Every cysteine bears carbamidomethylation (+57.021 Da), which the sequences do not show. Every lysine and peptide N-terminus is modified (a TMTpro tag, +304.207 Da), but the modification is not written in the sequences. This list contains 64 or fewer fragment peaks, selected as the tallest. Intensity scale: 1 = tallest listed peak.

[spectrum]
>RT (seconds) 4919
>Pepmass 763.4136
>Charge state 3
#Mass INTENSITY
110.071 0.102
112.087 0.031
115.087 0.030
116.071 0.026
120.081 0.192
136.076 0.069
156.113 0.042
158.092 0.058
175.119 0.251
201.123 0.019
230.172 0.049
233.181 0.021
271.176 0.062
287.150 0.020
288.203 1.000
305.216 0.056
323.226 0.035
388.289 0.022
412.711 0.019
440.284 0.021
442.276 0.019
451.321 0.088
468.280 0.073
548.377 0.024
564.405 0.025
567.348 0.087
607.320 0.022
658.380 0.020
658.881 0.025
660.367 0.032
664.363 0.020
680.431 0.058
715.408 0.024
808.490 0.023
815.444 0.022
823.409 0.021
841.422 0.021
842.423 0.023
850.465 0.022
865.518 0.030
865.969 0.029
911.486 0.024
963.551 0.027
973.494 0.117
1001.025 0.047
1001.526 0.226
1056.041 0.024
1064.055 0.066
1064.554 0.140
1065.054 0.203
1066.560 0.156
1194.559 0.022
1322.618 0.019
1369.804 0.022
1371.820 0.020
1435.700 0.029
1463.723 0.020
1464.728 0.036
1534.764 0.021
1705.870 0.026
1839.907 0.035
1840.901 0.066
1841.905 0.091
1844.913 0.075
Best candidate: YVLQGFFRPSETVGDLR
Certainty: probable
Also possible: none in contention
Modifications: only the fixed ones; Chemical formula: C99[13C]7H163N25[15N]2O29; Mass error: -4.2 ppm; Share of listed intensity explained: 53%; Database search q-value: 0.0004; Protein's organism: Homo sapiens; Residues the ladder does not order: F6-R8, P9-E11, T12-D15
Fragment matches: y2 = 288.20, y1 = 175.12, imm. F = 120.08, y9 = 973.49, b2 = 567.35, b1 = 468.28, imm. Y = 136.08, y2-NH3 = 271.18, y1-NH3 = 158.09, b3 = 680.43, whole tag = 305.22, b15^2 = 1001.03, y6 = 660.37, imm. R-NH3 = 112.09, b5 = 865.52, b8^2 M+1 = 658.88, b4 = 808.49, a1 = 440.28, y13-NH3 = 1463.72, b8^2 = 658.38, internal TV = 201.12

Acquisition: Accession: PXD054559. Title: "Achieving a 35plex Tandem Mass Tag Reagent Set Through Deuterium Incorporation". The material is from Homo sapiens. Recorded for this sample: material: cells. Protease for the digest: trypsin. Precursors were fragmented using HCD.